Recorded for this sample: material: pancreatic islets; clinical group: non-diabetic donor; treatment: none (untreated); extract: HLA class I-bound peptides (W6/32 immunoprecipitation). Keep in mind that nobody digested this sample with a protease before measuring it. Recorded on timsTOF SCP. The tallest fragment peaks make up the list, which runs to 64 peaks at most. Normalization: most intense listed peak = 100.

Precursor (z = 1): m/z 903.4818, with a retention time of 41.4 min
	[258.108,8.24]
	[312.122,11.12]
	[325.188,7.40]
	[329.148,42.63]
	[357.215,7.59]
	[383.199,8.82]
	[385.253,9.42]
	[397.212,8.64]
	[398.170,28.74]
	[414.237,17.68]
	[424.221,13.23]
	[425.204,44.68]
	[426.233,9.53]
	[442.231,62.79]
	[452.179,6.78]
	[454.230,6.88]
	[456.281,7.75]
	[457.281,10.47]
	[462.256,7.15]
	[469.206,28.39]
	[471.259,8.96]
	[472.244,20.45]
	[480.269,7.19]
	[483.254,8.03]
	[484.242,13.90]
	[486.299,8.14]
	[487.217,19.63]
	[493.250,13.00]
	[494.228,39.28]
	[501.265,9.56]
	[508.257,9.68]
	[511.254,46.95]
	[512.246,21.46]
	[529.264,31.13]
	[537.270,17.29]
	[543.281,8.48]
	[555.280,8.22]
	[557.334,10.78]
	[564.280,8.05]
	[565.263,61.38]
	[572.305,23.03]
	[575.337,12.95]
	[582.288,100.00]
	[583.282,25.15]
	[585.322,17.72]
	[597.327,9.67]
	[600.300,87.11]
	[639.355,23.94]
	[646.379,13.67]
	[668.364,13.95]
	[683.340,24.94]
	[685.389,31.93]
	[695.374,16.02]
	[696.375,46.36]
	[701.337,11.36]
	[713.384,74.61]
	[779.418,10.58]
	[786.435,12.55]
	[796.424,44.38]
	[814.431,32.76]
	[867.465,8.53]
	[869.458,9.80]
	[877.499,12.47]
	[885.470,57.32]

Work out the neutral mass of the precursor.
902.475 Da = 1 × (m/z − 1.00728).

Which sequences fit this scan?
QEALSALTA - confident, 99%

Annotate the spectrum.
462.26 → y5
575.34 → y6
646.38 → y7
258.11 → b2
329.15 → b3
442.23 → b4
529.26 → b5
600.30 → b6
713.38 → b7
814.43 → b8
357.22 → y4-H2O
557.33 → y6-H2O
424.22 → b4-H2O
425.20 → b4-NH3
511.25 → b5-H2O
582.29 → b6-H2O
695.37 → b7-H2O
796.42 → b8-H2O
414.24 → a4
501.27 → a5
572.31 → a6
685.39 → a7
786.44 → a8
885.47 → p-H2O
583.28 → b6-H2O M+1

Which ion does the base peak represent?
m/z 582.288, ion b6-H2O, the first 6 residues (QEALSA), charge 1+ after loss of water.